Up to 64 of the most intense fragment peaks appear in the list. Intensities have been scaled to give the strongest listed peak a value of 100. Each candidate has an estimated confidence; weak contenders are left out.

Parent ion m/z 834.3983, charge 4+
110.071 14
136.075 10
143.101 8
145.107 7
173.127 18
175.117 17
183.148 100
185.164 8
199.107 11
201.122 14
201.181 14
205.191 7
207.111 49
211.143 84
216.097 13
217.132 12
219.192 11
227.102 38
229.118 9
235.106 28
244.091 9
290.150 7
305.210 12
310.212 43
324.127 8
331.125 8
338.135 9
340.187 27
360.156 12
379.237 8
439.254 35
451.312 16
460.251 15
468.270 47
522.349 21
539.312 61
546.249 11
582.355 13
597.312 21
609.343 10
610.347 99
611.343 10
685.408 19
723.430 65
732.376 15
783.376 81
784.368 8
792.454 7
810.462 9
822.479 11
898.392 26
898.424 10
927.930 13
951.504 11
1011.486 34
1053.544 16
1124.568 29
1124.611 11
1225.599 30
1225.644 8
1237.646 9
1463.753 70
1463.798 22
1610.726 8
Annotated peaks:
451.312: y1
522.349: y2
685.408: y3
822.479: y4
951.504: y5
1610.726: y10
927.930: y12++
235.106: b2
546.249: b5-H2O
207.111: a2
110.071: H immonium
136.075: Y immonium
305.210: intact tag
Proposed peptide: SFVTEYPIVSIEDPFDQDDWEHYAK[iTRAQ8plex], 90%
Mods: an iTRAQ 8-plex tag on K25
Chemical formula: C147[13C]7H216N33[15N]O49
Calculated monoisotopic mass: 3333.5661 Da
Mass error: -0.6 ppm
Bond coverage: 8 of 24
Precursor neutral mass: 3333.564 Da
Order not shown by the fragments: S1-F2, V3-D13, P14-F15, D16-W20

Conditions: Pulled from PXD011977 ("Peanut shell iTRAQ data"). The biological source of the sample is Arachis hypogaea. The sample: run type: fraction series; material: shell; extract: high-pH reversed-phase peptide fraction; itraq channels: mixed treatment conditions. The protease here was trypsin. Instrument for these spectra: TripleTOF 5600.